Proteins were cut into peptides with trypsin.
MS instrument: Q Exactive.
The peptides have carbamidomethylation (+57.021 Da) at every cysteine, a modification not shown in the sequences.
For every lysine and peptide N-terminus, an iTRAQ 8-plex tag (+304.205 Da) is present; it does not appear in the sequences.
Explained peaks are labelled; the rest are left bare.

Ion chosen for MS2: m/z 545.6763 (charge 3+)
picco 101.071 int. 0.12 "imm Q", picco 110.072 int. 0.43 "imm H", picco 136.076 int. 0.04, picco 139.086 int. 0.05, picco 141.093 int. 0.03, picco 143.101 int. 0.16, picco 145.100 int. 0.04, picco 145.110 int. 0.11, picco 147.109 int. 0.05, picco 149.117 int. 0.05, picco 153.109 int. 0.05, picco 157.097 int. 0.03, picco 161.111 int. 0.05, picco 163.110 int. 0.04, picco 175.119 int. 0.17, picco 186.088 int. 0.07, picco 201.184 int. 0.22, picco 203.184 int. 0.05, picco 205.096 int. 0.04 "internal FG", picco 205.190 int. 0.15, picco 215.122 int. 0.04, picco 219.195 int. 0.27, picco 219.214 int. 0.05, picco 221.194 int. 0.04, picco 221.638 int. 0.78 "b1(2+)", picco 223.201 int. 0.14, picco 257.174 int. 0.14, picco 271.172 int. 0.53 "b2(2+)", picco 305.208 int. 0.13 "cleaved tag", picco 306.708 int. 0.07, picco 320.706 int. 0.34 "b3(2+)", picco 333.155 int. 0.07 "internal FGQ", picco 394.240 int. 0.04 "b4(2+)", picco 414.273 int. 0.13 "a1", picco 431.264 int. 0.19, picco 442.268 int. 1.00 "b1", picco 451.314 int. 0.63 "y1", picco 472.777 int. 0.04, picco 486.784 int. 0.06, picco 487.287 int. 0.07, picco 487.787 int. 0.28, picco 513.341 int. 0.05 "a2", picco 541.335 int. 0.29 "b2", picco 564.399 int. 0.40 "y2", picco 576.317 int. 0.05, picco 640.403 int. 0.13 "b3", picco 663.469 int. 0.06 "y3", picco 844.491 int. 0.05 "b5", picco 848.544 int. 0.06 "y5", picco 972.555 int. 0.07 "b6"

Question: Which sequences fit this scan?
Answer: HVVFGQVIK, probability 99%

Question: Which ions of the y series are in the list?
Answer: y1, y2, y3 and y5.

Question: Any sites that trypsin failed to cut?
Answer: Zero.